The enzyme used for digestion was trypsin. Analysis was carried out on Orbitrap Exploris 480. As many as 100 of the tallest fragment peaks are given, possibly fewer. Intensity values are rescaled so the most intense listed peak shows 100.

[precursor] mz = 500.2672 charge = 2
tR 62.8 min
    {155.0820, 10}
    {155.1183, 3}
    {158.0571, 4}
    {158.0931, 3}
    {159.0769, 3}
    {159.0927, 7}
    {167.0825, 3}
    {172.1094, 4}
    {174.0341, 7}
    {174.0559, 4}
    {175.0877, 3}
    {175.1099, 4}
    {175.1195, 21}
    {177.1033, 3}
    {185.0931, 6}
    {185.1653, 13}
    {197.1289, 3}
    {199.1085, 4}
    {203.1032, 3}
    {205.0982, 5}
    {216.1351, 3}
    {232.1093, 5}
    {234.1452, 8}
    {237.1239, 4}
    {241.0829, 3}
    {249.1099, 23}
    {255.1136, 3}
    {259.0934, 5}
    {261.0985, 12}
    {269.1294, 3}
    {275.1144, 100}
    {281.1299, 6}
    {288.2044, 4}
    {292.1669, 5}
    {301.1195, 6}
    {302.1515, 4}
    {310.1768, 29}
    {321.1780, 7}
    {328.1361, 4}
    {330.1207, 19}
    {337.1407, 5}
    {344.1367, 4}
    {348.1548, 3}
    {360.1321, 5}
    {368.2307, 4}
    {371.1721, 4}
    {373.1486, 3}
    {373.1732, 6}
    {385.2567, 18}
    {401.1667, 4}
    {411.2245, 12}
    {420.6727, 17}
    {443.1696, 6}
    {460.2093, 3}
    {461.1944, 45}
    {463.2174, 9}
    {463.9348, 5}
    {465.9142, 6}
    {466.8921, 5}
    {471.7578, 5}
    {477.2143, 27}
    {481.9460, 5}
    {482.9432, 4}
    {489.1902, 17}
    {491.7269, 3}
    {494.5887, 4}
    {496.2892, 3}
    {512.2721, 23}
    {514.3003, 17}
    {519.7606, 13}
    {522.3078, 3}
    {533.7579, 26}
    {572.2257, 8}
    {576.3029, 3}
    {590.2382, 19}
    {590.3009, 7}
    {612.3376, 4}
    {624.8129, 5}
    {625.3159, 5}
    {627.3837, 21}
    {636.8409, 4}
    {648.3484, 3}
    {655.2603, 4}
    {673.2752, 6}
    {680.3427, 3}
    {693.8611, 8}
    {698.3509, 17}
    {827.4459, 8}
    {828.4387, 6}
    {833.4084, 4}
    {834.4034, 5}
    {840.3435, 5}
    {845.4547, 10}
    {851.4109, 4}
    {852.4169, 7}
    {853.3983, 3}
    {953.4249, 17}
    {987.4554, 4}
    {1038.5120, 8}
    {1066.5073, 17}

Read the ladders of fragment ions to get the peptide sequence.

Precursor m/z = 500.2672, charge = 2+, neutral mass = 998.520 Da.

The y ladder begins at 19.018 (water plus a proton) and is read from the C-terminus:
y1 175.1195: +156.1017 = R
y2 288.2044: +113.0849 = L/I
y3 385.2567: +97.0523 = P
y4 514.3003: +129.0436 = E
y5 627.3837: +113.0834 = L/I
y(n) 845.4547: +218.0710 = a gap that fits A + M(+15.99), or M + S (order open)
Going from the last y ion to the whole peptide (MH+): 154.07 = a gap that fits G + P (order open)

b ladder from the N-terminus, baseline proton = 1.007:
b2 155.0820: +154.0747 = a gap that fits G + P (order open)
b(n) 373.1486: +218.0666 = a gap that fits A + M(+15.99), or M + S (order open)

These singly charged ions give only part of the sequence: [154.0747][218.0666]LEPLR. I and L are not distinguished.

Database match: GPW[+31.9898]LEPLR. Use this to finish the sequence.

GP weighs 154.074, for the gap of 154.0747.
W[+31.9898] weighs 218.069, for the gap of 218.0666.
Its calculated mass is 998.519 Da, and the precursor gives 998.520.

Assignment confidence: 90%
Explained peaks:
- y1, 175.1195
- y2, 288.2044
- y3, 385.2567
- y4, 514.3003
- y5, 627.3837
- y6, 845.4547
- y7++, 471.7578
- b2, 155.0820
- b3, 373.1486
- y1-NH3, 158.0931
- y3-NH3, 368.2307
- y4-H2O, 496.2892
- y6-H2O, 827.4459
- imm. W, 159.0927